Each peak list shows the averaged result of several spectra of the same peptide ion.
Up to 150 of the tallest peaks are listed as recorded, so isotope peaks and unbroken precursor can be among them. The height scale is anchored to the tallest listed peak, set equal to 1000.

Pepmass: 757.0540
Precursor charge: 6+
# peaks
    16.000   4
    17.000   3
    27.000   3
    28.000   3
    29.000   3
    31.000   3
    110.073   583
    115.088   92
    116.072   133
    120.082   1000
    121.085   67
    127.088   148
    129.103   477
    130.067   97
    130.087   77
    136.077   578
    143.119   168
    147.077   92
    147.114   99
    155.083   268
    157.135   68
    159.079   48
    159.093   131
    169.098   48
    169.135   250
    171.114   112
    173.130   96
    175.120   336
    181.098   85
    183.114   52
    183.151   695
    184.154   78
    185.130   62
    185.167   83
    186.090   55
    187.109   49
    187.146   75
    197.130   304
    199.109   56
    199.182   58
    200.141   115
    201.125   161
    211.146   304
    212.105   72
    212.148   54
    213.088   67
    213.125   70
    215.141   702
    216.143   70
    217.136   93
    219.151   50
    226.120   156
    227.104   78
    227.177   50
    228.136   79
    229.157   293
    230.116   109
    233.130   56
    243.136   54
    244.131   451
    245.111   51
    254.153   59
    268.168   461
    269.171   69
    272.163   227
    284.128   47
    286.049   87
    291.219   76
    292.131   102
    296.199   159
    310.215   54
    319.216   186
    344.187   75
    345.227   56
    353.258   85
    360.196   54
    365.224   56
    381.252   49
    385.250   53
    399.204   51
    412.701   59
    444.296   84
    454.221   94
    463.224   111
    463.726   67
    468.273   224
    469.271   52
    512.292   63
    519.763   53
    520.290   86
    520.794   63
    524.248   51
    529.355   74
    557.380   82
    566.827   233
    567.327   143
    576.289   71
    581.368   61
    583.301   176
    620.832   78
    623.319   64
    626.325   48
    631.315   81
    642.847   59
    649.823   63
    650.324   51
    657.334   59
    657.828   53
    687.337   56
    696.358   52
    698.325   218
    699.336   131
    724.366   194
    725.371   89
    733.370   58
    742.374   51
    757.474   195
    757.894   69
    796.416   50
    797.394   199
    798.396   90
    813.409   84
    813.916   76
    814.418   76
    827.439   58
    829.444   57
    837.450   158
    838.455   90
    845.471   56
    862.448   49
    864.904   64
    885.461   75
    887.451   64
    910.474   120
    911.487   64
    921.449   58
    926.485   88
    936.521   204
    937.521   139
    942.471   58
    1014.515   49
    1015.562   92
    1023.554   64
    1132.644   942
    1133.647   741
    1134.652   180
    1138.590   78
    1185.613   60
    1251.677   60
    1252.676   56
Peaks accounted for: 175.120 -> y1 +R, 468.273 -> y4 +GHV, 583.301 -> y5 +D, 698.325 -> y6 +D, 797.394 -> y7 +V, 399.204 -> y7 2+, 910.474 -> y8 +L, 1023.554 -> y9 +I, 512.292 -> y9 2+, 1138.590 -> y10 +D, 1251.677 -> y11 +L, 159.079 -> b2 +TG, 687.337 -> b6, 412.701 -> b7 2+ +H, 463.224 -> b8 2+ +T, 519.763 -> b9 2+ +L, 1185.613 -> b10 +F, 657.334 -> b11 2+ +Q, 226.120 -> y4-NH3 2+, 454.221 -> b8-H2O 2+, 742.374 -> b13-H2O 2+, 110.073 -> H immonium, 120.082 -> F immonium, 121.085 -> F immonium isotope, 463.726 -> b8 2+ isotope, 469.271 -> y4 isotope, 657.828 -> b11 2+ isotope, 699.336 -> y6 isotope, 798.396 -> y7 isotope, 911.487 -> y8 isotope, 1252.676 -> y11 isotope
Best hit: TGFHMLHTLFQTSLQFPQIQRFDEHFVLDILVDDGHVR
Estimated confidence: very likely, 90%
Alternatives: n/a
Modified residues: none
Molecular formula: C208H310N56O57S
Theoretical neutral mass: 4536.2801 Da
Explained intensity: 23%
Bonds covered: 16 of 37
Protein: Fumarate reductase flavoprotein subunit (frdA, P00363)
Residues whose order the peaks leave open: T1-G2, F3-L6, T12-V27, G35-V37

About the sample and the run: The specimen is from Escherichia coli. Ion dissociation was performed by HCD.